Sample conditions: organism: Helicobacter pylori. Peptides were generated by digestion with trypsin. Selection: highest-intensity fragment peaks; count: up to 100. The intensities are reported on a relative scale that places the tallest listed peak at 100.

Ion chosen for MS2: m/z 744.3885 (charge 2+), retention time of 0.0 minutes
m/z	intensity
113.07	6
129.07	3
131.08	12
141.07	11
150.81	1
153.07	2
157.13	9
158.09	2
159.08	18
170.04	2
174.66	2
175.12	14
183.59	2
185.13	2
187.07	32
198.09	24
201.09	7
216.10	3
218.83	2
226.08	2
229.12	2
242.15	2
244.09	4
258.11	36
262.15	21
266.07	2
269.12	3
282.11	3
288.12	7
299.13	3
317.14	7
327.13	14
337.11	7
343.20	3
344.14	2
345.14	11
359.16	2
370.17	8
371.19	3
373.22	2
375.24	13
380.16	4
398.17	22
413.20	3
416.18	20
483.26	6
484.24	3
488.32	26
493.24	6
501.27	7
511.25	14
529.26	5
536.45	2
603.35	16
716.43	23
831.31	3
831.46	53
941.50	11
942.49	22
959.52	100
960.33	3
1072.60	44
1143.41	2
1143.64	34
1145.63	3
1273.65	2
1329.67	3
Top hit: GTGEAIQDLDLLSR
Confidence: 99%
Other candidates: none close
Chemical formula: C62H106N18O24
Calculated mass: 1486.7627 Da
Intensity explained: 88%
Organism: Helicobacter pylori
Ion assignments: 959.52 is y8; 831.46 is y7; 1072.60 is y9; 258.11 is internal GEA; 1143.64 is y10; 187.07 is internal GE; 488.32 is y4; 198.09 is b3-H2O; 716.43 is y6; 942.49 is y8-NH3; 398.17 is b5-H2O; 262.15 is y2; 416.18 is b5; 159.08 is b2; 603.35 is y5; 327.13 is b4-H2O; 511.25 is b6-H2O; 175.12 is y1; 375.24 is y3; 131.08 is a2; 345.14 is b4; 941.50 is y8-H2O; 141.07 is b2-H2O; 157.13 is internal AI-CO; 317.14 is a4; 501.27 is a6; 201.09 is internal EA; 288.12 is internal TGE; 529.26 is b6; 244.09 is internal QD; 371.19 is internal GEAI; 216.10 is b3; 242.15 is internal IQ; 359.16 is internal TGEA; 344.14 is internal DLD; 229.12 is internal DL; 158.09 is y1-NH3; 185.13 is internal AI